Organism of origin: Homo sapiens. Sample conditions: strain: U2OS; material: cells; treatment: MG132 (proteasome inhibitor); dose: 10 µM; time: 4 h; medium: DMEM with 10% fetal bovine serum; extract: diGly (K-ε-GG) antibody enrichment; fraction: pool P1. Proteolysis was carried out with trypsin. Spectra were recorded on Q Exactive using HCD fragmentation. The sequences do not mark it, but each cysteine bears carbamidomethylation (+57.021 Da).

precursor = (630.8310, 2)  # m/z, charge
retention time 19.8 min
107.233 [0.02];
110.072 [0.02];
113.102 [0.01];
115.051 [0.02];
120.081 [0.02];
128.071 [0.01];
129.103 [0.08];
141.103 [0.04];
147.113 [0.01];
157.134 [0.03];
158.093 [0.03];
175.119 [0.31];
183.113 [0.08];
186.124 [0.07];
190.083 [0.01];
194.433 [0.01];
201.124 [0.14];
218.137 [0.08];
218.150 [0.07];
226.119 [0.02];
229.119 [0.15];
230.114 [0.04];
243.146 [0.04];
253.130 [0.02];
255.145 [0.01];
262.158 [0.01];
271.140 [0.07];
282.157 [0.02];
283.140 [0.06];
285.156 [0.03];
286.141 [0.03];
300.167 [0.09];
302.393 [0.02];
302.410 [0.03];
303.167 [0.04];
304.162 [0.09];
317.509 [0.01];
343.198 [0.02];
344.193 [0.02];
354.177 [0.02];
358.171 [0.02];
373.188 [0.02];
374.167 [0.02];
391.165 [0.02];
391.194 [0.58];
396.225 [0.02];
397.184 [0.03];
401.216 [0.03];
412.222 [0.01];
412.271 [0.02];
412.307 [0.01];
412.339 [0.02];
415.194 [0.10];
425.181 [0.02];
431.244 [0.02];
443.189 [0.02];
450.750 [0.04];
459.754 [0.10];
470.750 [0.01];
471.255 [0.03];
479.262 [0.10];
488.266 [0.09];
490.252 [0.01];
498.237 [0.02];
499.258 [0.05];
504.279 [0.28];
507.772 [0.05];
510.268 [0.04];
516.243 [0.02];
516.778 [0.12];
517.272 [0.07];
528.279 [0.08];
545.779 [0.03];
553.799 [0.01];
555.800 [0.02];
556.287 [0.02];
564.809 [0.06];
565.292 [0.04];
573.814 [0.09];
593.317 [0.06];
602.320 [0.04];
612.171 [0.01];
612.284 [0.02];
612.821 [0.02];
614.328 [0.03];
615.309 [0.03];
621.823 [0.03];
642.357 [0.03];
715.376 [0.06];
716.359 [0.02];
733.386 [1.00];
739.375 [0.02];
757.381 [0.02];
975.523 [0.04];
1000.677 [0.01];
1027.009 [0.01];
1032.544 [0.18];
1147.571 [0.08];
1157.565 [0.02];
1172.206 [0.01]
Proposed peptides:
#1 LDGK[GG]TQISER, 99%
Modified residues: a diglycine remnant of ubiquitin on K4; Calculated monoisotopic mass: 1259.6470 Da; Backbone bonds with an ion: 8 of 9; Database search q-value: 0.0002; Order not fixed by the main ion series: T5-Q6
Peak assignments:
158.093 y1-17
175.119 y1
201.124 a2
229.119 b2
230.114 int(TQ)
286.141 b3
300.167 int(GK[GG])
304.162 y2
343.198 int(TQI)
344.193 int(K[GG]T)
373.188 y3-18
374.167 y3-17
391.194 y3
401.216 int(GK[GG]T)
415.194 int(DGK[GG])
488.266 y7^2+
504.279 y4
507.772 y8-18^2+
510.268 b4-18
516.243 int(DGK[GG]T)
516.778 y8^2+
528.279 b4
614.328 y5-18
615.309 y5-17
621.823 precursor-18^2+
715.376 y6-18
716.359 y6-17
733.386 y6
739.375 b6-18
757.381 b6
975.523 y7
1032.544 y8
1147.571 y9